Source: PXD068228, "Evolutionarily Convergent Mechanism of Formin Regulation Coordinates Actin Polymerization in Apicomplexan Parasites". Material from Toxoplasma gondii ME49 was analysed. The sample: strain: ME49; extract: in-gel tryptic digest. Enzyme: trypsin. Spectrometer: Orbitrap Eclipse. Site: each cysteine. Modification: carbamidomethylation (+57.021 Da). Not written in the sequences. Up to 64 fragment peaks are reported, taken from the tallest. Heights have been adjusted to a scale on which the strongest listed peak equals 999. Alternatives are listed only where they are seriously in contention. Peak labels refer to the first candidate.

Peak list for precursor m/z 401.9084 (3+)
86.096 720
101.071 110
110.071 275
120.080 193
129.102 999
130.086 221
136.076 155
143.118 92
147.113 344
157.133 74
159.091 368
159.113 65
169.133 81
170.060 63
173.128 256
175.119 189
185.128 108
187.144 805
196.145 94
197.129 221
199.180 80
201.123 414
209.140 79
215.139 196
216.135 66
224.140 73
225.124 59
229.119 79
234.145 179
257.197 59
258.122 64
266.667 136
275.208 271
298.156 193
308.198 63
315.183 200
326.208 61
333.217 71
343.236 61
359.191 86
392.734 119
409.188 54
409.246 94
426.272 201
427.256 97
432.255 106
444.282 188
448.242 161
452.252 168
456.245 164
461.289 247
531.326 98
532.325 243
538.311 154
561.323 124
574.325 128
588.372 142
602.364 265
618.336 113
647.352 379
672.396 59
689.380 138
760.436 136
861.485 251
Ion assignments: y1 +K 147.113 | y2 +K 275.208 | y3 +W 461.289 | y4 +A 532.325 | y4^2 266.667 | y5 +D 647.352 | y6 +L 760.436 | y7 +T 861.485 | y9^2 +TL 538.311 | b3 +KTL 343.236 | b4 +T 444.282 | b6 +LD 672.396 | y1-H2O 129.102 | y1-NH3 130.086 | y2-H2O 257.197 | b3-NH3 326.208 | b4-H2O 426.272 | b4-NH3 427.256 | precursor^2 602.364 | immonium L/I 86.096 | immonium W 159.091
Sequence: KTLTLDAWKK [0.99]
Monoisotopic mass: 1202.7023 Da
Cleavages seen: 8 of 9
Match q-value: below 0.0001
Protein: threonine--tRNA ligase (TGME49_300260, S8EWL8)
Residues: 832-841
Organism: Toxoplasma gondii
Order not shown by the fragments: T2-L3